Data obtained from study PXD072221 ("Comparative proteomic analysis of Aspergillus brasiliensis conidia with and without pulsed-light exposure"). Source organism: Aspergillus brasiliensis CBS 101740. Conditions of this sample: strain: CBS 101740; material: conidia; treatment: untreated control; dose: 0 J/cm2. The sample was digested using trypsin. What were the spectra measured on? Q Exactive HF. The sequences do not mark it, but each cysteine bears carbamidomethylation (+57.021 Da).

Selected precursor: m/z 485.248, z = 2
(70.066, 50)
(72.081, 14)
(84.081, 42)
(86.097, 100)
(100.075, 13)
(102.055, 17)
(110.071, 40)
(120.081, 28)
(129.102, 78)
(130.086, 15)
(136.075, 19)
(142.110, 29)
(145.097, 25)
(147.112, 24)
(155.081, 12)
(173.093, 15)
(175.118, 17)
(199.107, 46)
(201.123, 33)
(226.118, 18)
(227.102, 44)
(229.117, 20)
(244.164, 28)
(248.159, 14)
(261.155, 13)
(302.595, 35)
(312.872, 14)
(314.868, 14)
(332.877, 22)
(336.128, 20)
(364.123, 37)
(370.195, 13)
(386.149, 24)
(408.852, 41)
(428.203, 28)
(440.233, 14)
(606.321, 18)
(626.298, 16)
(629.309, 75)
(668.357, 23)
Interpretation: ATESLGYTK
Match confidence: 0.98
Mods: none; Molecular formula: C42H68N10O16; Bonds covered: 4 of 8; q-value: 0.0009; Source protein: NADH-cytochrome b5 reductase (ASPBRDRAFT_664628, A0A1L9UX92); Position in protein: 283-291; Order not shown by the fragments: A1-T2, S4-Y7
Marked peaks:
147.112 → y1
248.159 → y2
668.357 → y6
173.093 → b2
129.102 → y1-H2O
130.086 → y1-NH3
155.081 → b2-H2O
145.097 → a2
84.081 → imm. K-NH3
86.097 → imm. L/I
102.055 → imm. E
136.075 → imm. Y